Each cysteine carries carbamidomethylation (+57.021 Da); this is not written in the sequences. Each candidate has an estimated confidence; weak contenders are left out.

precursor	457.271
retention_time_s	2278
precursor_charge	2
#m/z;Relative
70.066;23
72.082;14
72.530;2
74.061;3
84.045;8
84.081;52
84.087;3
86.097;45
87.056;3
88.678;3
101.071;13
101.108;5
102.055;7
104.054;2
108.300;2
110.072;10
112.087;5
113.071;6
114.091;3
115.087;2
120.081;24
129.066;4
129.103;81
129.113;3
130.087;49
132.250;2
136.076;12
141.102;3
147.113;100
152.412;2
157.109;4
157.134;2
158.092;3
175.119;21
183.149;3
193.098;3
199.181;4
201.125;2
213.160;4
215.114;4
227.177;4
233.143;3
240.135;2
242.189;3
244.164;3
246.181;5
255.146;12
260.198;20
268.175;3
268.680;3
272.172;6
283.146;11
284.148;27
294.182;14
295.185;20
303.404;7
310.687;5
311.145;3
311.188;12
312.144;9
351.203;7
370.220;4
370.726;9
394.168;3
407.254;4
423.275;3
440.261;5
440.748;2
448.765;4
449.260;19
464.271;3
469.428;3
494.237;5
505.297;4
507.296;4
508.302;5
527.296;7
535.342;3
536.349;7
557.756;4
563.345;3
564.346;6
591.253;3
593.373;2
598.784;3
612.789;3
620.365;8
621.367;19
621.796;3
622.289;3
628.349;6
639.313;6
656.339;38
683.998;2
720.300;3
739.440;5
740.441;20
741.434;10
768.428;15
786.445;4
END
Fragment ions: {"72.08": "immonium V", "84.08": "immonium K-NH3", "86.10": "immonium L/I", "101.11": "immonium K", "110.07": "immonium H", "112.09": "immonium R-NH3", "120.08": "immonium F", "129.10": "y1-H2O", "129.11": "a1", "130.09": "y1-NH3", "147.11": "y1", "294.18": "y2", "310.69": "b6 2+", "351.20": "y3", "407.25": "b3", "448.77": "p-NH3 2+", "464.27": "b4", "507.30": "y5", "563.35": "b5", "620.37": "b6"}
Top candidate: RIHGVGFK (firm)
PTMs: none; Theoretical neutral mass: 912.5294 Da; Explained intensity: 45%; From protein: Large ribosomal subunit protein eL31 (RPL31, P62899); Stretches of unproven order: R1-H3

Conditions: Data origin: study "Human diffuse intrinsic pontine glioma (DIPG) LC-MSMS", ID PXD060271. Species sampled: Homo sapiens. Experimental condition: material: cells; extract: anti-Flag immunoprecipitation. Digest: trypsin. The measurements used Q Exactive HF as the mass spectrometer and HCD for fragmentation.